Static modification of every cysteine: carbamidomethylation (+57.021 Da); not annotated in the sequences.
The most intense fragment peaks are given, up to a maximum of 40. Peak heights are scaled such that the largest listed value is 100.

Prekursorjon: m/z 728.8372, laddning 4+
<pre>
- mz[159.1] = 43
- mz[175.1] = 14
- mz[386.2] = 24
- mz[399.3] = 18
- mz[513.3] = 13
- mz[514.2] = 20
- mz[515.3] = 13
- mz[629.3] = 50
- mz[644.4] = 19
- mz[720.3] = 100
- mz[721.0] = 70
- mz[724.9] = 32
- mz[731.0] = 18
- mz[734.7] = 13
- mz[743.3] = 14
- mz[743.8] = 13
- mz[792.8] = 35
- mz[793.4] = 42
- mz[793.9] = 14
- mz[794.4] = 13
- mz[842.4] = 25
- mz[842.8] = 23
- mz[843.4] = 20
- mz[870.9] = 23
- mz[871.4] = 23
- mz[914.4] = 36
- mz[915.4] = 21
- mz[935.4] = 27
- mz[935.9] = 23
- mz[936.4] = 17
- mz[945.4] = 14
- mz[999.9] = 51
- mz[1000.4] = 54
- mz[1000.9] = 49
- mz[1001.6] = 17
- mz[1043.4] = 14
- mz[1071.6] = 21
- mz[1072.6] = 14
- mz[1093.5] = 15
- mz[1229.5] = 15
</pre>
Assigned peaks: 175.1 is y1 | 399.3 is y3 | 514.2 is y4 | 629.3 is y5 | 914.4 is y7 | 1043.4 is y8 | 1229.5 is y10 | 644.4 is b11(2+) | 743.3 is b13(2+) | 793.4 is b14(2+) | 842.4 is b15(2+) | 870.9 is b16(2+) | 935.4 is b17(2+) | 1000.4 is b18(2+) | 1093.5 is b19(2+) | 159.1 is W immonium | 915.4 is y7 M+1
Matches:
1. RCVTEGQGDRQPTVVGEEWVDDHSR (99%)
Mods: only the fixed ones | Chemical formula: C119H186N40O44S | Calculated monoisotopic mass: 2911.3267 Da | Matched intensity: 42% | Bond coverage: 12 of 24 | Source protein: Cornulin (CRNN, Q9UBG3) | Position in protein: 424-448 | Species: Homo sapiens | Order not shown by the fragments: R1-Q11, P12-T13, H23-S24

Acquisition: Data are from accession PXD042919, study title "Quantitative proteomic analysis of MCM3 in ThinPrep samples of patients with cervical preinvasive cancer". Source organism: Homo sapiens. Sample conditions: material: cervical cytology cells (ThinPrep liquid-based sample); method: Orbitrap Fusion, DDA. The protein sample was treated with trypsin for digestion. The fragment scans are low resolution (about ±0.5 m/z).